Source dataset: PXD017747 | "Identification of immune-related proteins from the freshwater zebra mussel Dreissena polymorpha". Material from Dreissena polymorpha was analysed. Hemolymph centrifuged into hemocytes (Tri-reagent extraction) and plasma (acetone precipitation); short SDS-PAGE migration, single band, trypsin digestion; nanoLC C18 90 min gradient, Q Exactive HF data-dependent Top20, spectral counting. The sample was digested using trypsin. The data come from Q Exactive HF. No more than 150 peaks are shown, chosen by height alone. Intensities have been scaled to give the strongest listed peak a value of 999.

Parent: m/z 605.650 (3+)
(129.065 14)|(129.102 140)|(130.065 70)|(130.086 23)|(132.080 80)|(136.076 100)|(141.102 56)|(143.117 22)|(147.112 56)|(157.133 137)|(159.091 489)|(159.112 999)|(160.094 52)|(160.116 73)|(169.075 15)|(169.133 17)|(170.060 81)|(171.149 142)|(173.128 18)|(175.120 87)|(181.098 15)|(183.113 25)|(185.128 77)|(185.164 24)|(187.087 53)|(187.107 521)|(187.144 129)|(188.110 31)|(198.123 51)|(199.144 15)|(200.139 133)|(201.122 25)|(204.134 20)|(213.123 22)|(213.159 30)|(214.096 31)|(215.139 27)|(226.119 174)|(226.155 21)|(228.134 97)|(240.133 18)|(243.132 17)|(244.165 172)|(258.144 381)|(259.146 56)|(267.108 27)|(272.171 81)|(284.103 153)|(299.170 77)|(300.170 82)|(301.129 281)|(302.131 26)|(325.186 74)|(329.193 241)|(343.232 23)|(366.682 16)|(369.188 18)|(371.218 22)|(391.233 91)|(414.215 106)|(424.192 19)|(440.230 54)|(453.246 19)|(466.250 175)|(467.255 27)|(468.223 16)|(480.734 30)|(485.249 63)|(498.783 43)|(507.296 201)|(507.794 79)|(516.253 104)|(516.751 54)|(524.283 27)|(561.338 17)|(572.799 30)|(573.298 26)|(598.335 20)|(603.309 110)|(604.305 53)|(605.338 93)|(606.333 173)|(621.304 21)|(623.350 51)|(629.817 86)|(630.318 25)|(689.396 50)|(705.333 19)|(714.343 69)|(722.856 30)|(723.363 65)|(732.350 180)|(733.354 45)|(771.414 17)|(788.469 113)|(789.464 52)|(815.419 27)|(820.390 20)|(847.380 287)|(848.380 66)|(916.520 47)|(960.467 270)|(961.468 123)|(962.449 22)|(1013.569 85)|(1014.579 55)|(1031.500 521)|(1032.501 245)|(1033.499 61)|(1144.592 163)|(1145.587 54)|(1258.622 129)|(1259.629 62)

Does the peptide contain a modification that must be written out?
Modifications to report: none.

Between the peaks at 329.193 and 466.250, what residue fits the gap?
Difference 137.057, in line with histidine (H) (residue mass 137.059).

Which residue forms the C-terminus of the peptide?
It is arginine (R).

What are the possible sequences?
* SVALWNIALDEHHGPR | very strong, 99%

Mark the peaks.
AL-CO internal (157.13), immonium W (159.09), a2 (159.11), immonium W 13C (160.09), a2 13C (160.12), y1 (175.12), AL internal (185.13), b2 (187.11), b2 13C (188.11), NI-CO internal (200.14), NI internal (228.13), b3-H2O (240.13), b3 (258.14), b3 13C (259.15), EH internal (267.11), y2 (272.17), NIA internal (299.17), LW internal (300.17), WN internal (301.13), WN internal 13C (302.13), y3 (329.19), y6^2 (366.68), LWN internal (414.22), y7^2 (424.19), y4 (466.25), y4 13C (467.26), y8^2 (480.73), ALWN internal (485.25), y9^2 (516.25), y9^2 13C (516.75), y10^2 (572.80), y10^2 13C (573.30), y5 (603.31), y11-NH3^2 (621.30), y11^2 (629.82), y11^2 13C (630.32), y6-H2O (714.34), y12^2 (722.86), y6 (732.35), y6 13C (733.35), y7 (847.38), y7 13C (848.38), y8 (960.47), y8 13C (961.47), y9 (1031.50), y9 13C (1032.50), y9 13C2 (1033.50), y10 (1144.59), y10 13C (1145.59), y11 (1258.62), y11 13C (1259.63)